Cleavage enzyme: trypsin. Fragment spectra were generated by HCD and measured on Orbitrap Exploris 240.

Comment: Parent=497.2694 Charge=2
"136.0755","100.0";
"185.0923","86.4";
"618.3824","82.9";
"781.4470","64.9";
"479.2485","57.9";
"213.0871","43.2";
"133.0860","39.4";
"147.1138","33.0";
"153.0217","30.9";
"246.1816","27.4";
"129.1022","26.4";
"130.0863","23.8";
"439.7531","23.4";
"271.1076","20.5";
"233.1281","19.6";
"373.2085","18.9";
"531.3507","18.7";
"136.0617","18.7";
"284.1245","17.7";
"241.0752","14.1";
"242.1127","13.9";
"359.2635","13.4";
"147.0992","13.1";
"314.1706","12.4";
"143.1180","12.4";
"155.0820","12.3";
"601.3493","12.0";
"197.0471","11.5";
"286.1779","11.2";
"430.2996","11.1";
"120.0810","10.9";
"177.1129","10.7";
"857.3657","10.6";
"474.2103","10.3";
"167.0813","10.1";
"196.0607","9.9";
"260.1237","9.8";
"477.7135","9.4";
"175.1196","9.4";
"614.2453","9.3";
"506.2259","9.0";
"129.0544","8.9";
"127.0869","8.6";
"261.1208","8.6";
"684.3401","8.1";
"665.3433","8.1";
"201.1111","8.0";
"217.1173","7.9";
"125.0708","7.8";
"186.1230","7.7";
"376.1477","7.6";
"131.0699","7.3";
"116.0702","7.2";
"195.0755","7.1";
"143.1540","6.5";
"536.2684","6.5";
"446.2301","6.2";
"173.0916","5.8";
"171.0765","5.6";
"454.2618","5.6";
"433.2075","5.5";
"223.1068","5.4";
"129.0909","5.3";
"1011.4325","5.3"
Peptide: DPYSTALVK
How sure: 99%
Calculated monoisotopic mass: 992.5179 Da | Share of listed intensity explained: 55% | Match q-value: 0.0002 | Neutral mass: 992.524 Da | Residues whose order the peaks leave open: none
Matched peaks: 147.1138 (y1), 246.1816 (y2), 359.2635 (y3), 430.2996 (y4), 531.3507 (y5), 618.3824 (y6), 781.4470 (y7), 439.7531 (y8²⁺), 213.0871 (b2), 376.1477 (b3), 129.1022 (y1-H2O), 130.0863 (y1-NH3), 195.0755 (b2-H2O), 185.0923 (a2), 155.0820 (internal TA-H2O), 173.0916 (internal TA), 242.1127 (internal STA-H2O), 260.1237 (internal STA), 286.1779 (internal TAL), 373.2085 (internal STAL), 136.0755 (imm Y)